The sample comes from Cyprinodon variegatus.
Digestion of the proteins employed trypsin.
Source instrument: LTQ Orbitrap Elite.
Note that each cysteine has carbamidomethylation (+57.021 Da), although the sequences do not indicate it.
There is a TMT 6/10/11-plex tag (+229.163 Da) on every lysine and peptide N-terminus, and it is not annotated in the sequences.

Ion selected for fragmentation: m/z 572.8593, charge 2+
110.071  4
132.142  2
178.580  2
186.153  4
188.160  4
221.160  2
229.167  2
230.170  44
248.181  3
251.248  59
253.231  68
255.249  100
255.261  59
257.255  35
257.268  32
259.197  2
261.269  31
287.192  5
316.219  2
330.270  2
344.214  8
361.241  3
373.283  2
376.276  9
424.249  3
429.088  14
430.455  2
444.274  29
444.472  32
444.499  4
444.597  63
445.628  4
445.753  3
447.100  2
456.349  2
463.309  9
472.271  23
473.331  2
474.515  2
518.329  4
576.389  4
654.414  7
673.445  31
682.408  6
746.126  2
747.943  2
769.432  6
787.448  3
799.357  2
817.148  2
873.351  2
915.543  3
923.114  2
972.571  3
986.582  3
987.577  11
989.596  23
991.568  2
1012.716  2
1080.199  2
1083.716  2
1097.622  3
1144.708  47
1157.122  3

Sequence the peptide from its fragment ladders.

Precursor neutral mass is 1143.704 Da (m/z 572.8593, charge state 2+).

The y series is read from the C-terminus and starts from water plus a proton (19.018):
y1 376.276: +357.258 = K(+229.16)
y2 463.309: +87.033 = S
y3 576.389: +113.080 = L/I
y4 673.445: +97.056 = P
End of the y ladder to MH+: 471.27 = perhaps N + Q, after taking off the terminal +229.16 (order unknown)

The b series goes from the N-terminus, and its starting value is a proton (1.007):
b1 287.192: +286.185 = G with the terminal +229.16
b2 344.214: +57.022 = G
b3 472.271: +128.057 = Q
b5 682.408: +210.137 = perhaps L/I + P (order unknown)
Last b ion to whole peptide (MH+, less water): 444.29 = perhaps K(+229.16) + S (order unknown)

matched_peptide = GGQPLSK; calculated_mass = 1143.702 Da. The mass differences alone cannot distinguish L from I.

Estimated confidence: high, 99%
Assigned peaks: 230.170: cleaved tag | 259.197: a1 | 287.192: b1 | 316.219: a2 | 344.214: b2 | 376.276: y1 | 444.274: a3 | 463.309: y2 | 472.271: b3 | 576.389: y3 | 654.414: a5 | 673.445: y4 | 682.408: b5 | 1144.708: prec